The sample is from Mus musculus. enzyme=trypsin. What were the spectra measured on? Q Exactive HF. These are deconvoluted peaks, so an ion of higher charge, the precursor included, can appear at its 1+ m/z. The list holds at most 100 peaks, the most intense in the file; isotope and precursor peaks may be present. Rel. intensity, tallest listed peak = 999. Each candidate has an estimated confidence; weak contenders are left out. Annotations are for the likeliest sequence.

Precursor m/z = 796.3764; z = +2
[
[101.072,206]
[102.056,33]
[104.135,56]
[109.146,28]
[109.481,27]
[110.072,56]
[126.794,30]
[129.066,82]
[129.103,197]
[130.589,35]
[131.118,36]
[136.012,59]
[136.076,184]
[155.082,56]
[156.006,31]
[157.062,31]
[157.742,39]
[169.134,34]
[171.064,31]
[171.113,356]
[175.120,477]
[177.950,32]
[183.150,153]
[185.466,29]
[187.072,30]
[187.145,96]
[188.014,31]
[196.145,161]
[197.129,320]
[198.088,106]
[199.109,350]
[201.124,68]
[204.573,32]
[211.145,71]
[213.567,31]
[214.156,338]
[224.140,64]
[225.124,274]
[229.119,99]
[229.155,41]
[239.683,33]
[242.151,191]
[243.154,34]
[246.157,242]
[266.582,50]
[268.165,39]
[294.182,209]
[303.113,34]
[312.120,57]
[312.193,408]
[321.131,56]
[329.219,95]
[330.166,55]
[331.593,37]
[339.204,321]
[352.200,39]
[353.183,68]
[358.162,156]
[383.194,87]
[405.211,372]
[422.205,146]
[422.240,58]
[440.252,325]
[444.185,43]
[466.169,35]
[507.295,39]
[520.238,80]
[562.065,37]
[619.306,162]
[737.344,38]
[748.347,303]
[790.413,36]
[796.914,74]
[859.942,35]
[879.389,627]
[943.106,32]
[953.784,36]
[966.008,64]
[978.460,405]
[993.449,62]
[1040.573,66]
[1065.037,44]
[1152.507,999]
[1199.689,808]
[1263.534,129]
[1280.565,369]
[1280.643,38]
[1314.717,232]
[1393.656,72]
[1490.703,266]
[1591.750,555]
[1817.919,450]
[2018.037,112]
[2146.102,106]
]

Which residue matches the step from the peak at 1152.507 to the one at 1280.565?
gap=128.058; residue=glutamine (Q); residue mass=128.059

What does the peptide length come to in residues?
Its length is 13 residues.

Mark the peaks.
mz,ion
175.120,y1
405.211,y3
520.238,y4
619.306,y5
748.347,y6
879.389,y7
978.460,y8
1152.507,y9
1280.565,y10
1393.656,y11
1490.703,y12
199.109,b2
312.193,b3
440.252,b4
1263.534,y10-NH3
737.344,y12-NH3++
294.182,b3-H2O
422.240,b4-H2O
171.113,a2
1591.750,precursor
183.150,int PL-CO
201.124,int EV-CO
211.145,int PL
214.156,int LQ-CO
229.119,int EV
242.151,int LQ
303.113,int QC[+71.0371]
339.204,int PLQ
101.072,Imm-Q
102.056,Imm-E
243.154,int LQ M+1

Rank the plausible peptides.
TPLQC[+71.0371]VMEVDTER
Posterior probability: 90%
Runners-up: none close

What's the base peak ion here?
The signal at m/z 1152.507 is annotated y9: the last 9 residues (CVMEVDTER), charge 1+.